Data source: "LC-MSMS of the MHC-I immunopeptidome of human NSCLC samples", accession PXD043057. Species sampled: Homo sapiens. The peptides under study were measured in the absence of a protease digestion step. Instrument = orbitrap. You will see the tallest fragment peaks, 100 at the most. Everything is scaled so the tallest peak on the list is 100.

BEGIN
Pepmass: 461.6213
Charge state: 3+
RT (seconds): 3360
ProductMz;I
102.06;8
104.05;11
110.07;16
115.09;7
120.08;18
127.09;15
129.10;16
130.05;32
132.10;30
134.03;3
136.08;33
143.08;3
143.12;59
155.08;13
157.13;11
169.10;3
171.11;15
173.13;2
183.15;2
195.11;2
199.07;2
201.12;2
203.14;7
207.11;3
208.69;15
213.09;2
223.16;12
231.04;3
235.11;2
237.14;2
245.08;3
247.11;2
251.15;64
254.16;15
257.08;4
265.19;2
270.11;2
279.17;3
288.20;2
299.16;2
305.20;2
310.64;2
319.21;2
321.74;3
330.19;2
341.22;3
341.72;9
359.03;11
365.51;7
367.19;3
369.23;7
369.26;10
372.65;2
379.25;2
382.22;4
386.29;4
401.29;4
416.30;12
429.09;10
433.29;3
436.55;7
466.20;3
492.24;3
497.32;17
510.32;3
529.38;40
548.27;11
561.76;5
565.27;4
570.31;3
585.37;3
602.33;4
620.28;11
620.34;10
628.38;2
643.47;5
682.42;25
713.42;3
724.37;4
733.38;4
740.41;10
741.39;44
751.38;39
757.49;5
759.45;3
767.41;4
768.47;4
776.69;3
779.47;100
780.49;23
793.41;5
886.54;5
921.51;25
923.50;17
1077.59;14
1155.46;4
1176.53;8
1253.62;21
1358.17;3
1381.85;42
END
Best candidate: RVLQEDILLRK
Certainty: very likely, 90%
Other candidates: none found
Formula: C61H111N19O17
Calculated monoisotopic mass: 1381.8405 Da
Mass error: +1.1 ppm
Matched intensity: 15%
Bond coverage: 6 of 10
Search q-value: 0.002
Protein: Dystonin (DST, Q03001)
Position in protein: 5654-5664
Observed mass: 1381.842 Da
Stretches of unproven order: R1-L3, L9-K11
Fragment matches: 102.06 = immonium E | 129.10 = y1-H2O | 265.19 = y4++ | 321.74 = y5++ | 369.26 = b3 | 379.25 = y6++ | 416.30 = y3 | 497.32 = b4 | 529.38 = y4 | 724.37 = b6-NH3 | 741.39 = b6 | 757.49 = y6 | 886.54 = y7